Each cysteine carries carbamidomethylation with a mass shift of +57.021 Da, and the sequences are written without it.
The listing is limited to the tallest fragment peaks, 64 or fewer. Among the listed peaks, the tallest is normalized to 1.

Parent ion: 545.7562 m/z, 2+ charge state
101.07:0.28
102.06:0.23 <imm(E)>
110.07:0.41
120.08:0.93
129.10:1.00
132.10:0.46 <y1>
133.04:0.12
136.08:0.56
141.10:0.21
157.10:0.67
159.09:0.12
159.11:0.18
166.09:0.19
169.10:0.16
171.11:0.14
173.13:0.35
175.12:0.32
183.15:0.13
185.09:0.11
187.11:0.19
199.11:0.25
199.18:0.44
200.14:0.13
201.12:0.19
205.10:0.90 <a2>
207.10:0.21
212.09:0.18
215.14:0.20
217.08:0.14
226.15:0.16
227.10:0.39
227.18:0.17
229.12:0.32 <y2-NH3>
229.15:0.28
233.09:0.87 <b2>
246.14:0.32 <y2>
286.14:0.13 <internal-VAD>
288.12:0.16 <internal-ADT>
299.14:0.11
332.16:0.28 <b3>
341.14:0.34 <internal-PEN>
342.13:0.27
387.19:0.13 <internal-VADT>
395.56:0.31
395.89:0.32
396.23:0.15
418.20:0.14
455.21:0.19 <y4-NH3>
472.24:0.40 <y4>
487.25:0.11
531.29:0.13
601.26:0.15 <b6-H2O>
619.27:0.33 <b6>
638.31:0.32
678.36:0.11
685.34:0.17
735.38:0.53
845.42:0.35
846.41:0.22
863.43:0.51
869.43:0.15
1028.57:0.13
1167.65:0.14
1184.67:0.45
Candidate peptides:
#1 TMVADTPENL, probability 99%
Formula: C45H75N11O18S
Precursor error: -3.1 ppm
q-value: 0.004
Source protein: LIM and SH3 domain protein 1 (Lasp1, Q61792)
Taxon: Mus musculus
Neutral mass: 1089.498 Da

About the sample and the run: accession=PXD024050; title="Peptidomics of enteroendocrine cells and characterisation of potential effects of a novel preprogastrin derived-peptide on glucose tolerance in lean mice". Source organism: Mus musculus. Keep in mind that nobody digested this sample with a protease before measuring it. These spectra were measured on Q Exactive.